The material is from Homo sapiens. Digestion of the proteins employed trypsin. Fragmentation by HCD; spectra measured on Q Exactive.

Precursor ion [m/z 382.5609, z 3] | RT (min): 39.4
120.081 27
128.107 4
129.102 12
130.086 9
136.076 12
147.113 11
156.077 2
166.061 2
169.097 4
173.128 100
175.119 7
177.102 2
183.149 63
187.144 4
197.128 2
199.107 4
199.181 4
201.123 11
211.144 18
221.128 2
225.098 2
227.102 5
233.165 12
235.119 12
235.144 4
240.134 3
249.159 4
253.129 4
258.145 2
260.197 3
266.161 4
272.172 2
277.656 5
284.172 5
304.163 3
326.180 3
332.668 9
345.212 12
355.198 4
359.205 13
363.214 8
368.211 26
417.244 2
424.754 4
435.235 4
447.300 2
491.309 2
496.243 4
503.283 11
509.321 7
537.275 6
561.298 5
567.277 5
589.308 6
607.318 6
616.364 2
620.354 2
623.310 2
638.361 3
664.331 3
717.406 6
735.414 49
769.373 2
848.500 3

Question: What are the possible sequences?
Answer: SLPLPEKPHK
Estimated confidence: 0.99

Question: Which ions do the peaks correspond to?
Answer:
y1-H2O	129.10
y1-NH3	130.09
y1	147.11
a2	173.13
internal LP-CO	183.15
internal PE-CO	199.11
b2	201.12
internal LP	211.14
internal PE	227.10
internal PH	235.12
internal EK-H2O	240.13
internal EK	258.15
y2-H2O	266.16
y2	284.17
internal PEK	355.20
y6-H2O 2+	359.21
y3-H2O	363.21
y6 2+	368.21
y7 2+	424.75
y4-H2O	491.31
y4	509.32
internal PEKPH	589.31
y5-H2O	620.35
y5	638.36
y6-H2O	717.41
y6	735.41
y7	848.50

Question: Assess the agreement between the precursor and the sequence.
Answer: The error is +0.4 ppm, given a calculated m/z of 382.5608.

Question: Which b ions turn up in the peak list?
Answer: b2.

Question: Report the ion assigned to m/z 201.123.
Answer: m/z: 201.123 | Ion: b2 | Description: the first 2 residues (SL), charge 1+